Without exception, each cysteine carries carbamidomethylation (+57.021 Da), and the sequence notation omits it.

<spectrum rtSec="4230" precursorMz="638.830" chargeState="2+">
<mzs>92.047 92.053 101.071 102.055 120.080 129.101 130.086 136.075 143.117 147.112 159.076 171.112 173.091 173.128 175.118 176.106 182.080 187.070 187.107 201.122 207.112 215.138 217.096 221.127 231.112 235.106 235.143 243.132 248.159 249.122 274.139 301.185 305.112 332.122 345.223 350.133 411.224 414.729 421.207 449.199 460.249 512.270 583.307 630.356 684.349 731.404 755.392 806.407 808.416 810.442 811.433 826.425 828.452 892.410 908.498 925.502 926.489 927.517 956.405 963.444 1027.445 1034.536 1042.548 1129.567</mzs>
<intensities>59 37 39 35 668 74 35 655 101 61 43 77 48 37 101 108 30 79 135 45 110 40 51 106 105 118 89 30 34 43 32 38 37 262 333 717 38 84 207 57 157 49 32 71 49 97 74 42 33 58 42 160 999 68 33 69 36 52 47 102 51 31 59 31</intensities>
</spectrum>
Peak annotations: y1 (175.118); y3 (345.223); y4 (460.249); y6 (630.356); y7 (731.404); y8 (828.452); y8++ (414.729); y9 (927.517); y10 (1042.548); y11 (1129.567); b2 (235.106); b3 (350.133); b4 (449.199); y8-H2O (810.442); y8-NH3 (811.433); b2-H2O (217.096); b3-H2O (332.122); a2 (207.112); a4 (421.207); int. GI-CO (143.117); int. TG (159.076); int. GI (171.112); Imm-F (120.080)
Possible peptides:
1. FSDVPTGIDGIR (99%)
PTMs: none
Elemental formula: C56H89N15O19
Explained intensity: 60%
Cleavages seen: 9 of 11
Measured neutral mass: 1275.645 Da
Order not shown by the fragments: G7-I8, G10-I11
Likely interfering peptide: DAYVAATATYTK [z=2] - y1 (147.112); b2 (187.070); y2 (248.159); y3 (411.224); y4 (512.270); y5 (583.307); y6 (684.349); y7 (755.392); y8 (826.425)

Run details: Seawater sequentially filtered (10, 3, 0.2 µm); 0.2 µm filter proteins extracted, TCA precipitated, SDS-PAGE separated into 20 gel slices, in-gel trypsin digestion; label-free LC-MS/MS on Q Exactive. Sample conditions: organism: bacterioplankton community (unclassified bacteria); material: seawater, 0.2-3 µm filter fraction (free-living bacteria); setting: coastal North Sea, 1 m depth, spring phytoplankton bloom; time: sampling day 7; time of day: 9 pm (late); fraction: gel slice 19. Proteins were digested with trypsin. MS/MS on Q Exactive, fragmentation by HCD.